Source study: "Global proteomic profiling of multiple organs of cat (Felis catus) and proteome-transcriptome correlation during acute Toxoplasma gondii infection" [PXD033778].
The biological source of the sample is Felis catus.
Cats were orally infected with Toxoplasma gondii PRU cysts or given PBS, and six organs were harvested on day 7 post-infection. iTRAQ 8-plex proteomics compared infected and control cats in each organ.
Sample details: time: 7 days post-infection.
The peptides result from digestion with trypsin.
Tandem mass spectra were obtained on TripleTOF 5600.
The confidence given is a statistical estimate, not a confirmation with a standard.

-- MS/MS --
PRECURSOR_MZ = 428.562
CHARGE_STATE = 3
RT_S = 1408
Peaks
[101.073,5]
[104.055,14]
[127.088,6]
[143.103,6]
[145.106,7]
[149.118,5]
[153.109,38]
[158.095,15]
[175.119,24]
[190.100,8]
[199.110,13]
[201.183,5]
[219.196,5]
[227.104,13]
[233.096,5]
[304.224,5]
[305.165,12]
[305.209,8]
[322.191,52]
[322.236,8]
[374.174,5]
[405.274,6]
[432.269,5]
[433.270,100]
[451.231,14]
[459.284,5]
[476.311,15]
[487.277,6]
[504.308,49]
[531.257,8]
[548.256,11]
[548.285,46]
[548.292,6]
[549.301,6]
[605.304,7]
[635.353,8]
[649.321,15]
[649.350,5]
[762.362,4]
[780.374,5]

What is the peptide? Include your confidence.
(+304.21)-QAMTPEFR
Estimated confidence: firm

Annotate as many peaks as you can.
immonium Q 101.073; immonium M 104.055; y1-NH3 158.095; y1 175.119; internal TP 199.110; internal PE 227.104; internal MT 233.096; y2-NH3 305.165; y2 322.191; internal PEF 374.174; a1 405.274; b1 433.270; y3 451.231; a2 476.311; b2-NH3 487.277; b2 504.308; y4-NH3 531.257; y4 548.285; b3 635.353; y5 649.321; y6-H2O 762.362; y6 780.374

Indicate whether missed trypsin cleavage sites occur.
Zero.

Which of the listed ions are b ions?
b1, b2 and b3.

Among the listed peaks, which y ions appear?
y1, y2, y3, y4, y5 and y6.

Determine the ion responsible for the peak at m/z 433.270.
The peak at m/z 433.270 belongs to b1, i.e. the first residue (Q), charge 1+.